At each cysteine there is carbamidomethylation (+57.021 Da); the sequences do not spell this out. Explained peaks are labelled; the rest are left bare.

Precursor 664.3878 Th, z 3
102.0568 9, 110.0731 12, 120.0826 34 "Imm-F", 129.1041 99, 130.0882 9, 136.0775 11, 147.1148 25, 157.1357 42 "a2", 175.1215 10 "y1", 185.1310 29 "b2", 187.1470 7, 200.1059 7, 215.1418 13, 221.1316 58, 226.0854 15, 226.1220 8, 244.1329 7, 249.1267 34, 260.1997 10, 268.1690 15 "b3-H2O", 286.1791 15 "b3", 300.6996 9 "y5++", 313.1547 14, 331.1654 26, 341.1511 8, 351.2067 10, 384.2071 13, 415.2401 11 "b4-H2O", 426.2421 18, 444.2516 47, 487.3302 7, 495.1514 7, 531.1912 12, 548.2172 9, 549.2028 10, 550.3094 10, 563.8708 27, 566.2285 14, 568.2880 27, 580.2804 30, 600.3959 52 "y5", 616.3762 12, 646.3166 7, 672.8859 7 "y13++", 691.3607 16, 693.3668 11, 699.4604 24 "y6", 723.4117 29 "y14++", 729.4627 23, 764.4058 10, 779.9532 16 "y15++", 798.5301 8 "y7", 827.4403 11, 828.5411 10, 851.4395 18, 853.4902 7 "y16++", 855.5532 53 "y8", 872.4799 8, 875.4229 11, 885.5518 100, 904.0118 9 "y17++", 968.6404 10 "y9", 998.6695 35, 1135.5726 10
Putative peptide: ALTFITDSSSIGVVPSIKR (firm)
Monoisotopic mass: 1990.1099 Da
Mass error: +15.9 ppm
Intensity explained: 30%
Cleavages seen: 11 of 18
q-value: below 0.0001
Stretches of unproven order: A1-L2, D7-S10, P15-K18

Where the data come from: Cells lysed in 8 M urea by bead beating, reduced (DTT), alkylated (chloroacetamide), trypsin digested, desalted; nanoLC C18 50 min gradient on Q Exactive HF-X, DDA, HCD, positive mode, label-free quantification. Sample conditions: material: bacterial cells; medium: meat simulation medium; time: exponential growth phase. The sample was digested using trypsin. Fragmentation was carried out by HCD, with Q Exactive HF-X as the instrument.